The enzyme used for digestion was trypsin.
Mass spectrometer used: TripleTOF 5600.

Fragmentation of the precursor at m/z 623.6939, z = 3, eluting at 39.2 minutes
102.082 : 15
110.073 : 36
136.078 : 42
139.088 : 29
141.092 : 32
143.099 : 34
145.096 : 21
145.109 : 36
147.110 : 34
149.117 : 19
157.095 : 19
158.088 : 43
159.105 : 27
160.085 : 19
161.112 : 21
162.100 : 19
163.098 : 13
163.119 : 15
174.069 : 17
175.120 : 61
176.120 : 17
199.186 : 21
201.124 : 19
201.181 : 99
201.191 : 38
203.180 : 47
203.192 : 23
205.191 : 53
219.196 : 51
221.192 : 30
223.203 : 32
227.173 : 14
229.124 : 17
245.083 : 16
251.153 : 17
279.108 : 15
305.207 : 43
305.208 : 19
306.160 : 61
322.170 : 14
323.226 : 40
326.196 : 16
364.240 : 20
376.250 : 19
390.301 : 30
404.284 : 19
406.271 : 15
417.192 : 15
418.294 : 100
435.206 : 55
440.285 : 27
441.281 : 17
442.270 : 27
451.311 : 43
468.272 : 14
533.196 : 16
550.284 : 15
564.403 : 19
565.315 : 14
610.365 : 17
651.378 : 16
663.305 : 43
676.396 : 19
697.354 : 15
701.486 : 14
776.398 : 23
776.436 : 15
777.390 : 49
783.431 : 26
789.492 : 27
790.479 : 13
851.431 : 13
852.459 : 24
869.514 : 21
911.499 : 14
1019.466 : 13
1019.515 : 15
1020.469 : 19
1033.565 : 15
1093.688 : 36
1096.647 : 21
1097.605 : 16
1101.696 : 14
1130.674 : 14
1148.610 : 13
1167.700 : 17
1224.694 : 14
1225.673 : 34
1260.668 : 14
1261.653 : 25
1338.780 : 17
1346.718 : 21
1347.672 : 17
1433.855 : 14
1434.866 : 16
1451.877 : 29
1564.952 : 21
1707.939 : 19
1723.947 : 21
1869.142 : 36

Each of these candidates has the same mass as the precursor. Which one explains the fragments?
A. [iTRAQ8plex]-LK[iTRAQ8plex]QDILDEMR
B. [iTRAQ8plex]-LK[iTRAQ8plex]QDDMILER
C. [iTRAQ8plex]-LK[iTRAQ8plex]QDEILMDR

A ([iTRAQ8plex]-LK[iTRAQ8plex]QDILDEMR).

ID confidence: 99%
Ions assigned: [(175.120, "y1"), (306.160, "y2"), (390.301, "a1"), (417.192, "y3-H2O"), (418.294, "b1"), (435.206, "y3"), (533.196, "y4-NH3"), (663.305, "y5"), (776.398, "y6"), (1019.466, "y8"), (1093.688, "b4"), (1434.866, "b7")]